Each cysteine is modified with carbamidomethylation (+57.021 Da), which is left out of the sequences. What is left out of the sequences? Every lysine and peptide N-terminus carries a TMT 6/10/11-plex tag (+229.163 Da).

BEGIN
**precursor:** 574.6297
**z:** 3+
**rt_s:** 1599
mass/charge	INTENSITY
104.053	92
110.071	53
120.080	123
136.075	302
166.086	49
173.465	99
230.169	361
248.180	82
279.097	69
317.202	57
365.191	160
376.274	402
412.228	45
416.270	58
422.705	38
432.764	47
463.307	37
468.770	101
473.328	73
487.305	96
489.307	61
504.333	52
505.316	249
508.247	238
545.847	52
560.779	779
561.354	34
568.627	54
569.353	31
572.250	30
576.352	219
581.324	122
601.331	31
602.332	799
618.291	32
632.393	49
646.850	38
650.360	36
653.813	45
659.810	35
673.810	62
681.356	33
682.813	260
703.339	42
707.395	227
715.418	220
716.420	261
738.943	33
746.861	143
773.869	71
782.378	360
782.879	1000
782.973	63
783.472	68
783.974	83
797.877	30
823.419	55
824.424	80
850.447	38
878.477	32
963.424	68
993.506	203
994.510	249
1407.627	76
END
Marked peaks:
- 376.274: y1
- 505.316: y2
- 576.352: y3
- 707.395: y4
- 422.705: y5++
- 560.779: y7++
- 618.291: y8++
- 653.813: y9++
- 703.339: y10++
- 317.202: b1
- 416.270: b2
- 487.305: b3
- 602.332: b4
- 715.418: b5
- 878.477: b6
- 568.627: precursor-H2O+++
- 104.053: immonium M
- 136.075: immonium Y
- 230.169: cleaved tag
Candidates, best first:
* SVADIYDMAEK and a sodium ion in place of a proton (+21.982 Da), position not fixed by the fragments | 90%
Taxon: Chaetomium thermophilum | Observed mass: 1720.867 Da

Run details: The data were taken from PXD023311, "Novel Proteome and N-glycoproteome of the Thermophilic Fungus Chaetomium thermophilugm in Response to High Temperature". This sample is of Thermochaetoides thermophila origin. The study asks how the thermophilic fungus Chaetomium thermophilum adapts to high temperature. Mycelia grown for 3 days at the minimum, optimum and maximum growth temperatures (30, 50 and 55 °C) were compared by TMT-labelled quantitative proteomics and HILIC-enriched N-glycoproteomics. Sample conditions: strain: CGMCC 3.17990; material: mycelium; medium: CCM medium; time: 3 days growth; temperature: 30, 50 and 55 °C mixed in one TMT set; fraction: 12. Proteolysis: trypsin. Acquisition: HCD on Q Exactive Plus.